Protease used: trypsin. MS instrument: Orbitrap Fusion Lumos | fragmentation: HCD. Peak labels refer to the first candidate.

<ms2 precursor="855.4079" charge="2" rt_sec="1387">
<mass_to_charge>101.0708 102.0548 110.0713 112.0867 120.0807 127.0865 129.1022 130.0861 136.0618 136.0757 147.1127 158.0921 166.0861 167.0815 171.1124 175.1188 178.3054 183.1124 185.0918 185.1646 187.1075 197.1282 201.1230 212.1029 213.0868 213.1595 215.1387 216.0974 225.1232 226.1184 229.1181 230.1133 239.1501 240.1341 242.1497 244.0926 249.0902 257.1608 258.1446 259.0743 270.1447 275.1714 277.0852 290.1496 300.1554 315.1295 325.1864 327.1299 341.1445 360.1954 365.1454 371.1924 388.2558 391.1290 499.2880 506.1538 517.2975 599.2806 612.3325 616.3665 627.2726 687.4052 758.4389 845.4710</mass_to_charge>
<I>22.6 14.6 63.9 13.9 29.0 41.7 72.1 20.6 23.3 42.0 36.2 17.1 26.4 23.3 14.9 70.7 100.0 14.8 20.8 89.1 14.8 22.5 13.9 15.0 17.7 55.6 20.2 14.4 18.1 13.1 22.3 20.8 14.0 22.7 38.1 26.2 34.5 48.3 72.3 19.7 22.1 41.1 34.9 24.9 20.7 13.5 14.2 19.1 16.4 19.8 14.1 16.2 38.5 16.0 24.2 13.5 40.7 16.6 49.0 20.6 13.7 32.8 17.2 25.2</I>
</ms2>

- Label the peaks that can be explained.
  147.1127 y1 | 275.1714 y2 | 388.2558 y3 | 517.2975 y4 | 616.3665 y5 | 687.4052 y6 | 758.4389 y7 | 845.4710 y8 | 213.1595 b2 | 360.1954 b3 | 129.1022 y1-H2O | 130.0861 y1-NH3 | 257.1608 y2-H2O | 258.1446 y2-NH3 | 499.2880 y4-H2O | 185.1646 a2 | 212.1029 int SAA-H2O | 230.1133 int SAA | 242.1497 int AAV | 300.1554 int AVE | 371.1924 int ELQ | 391.1290 int M[Oxidation]EN | 506.1538 int M[Oxidation]END | 101.0708 imm Q | 102.0548 imm E

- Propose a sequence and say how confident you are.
  LVM[Oxidation]ENDM[Oxidation]SAAVELQK - 0.99

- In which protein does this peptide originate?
  4-hydroxy-2-oxoglutarate aldolase, mitochondrial (O3P69_000926, A0AAW0USC0), residues 305 to 319.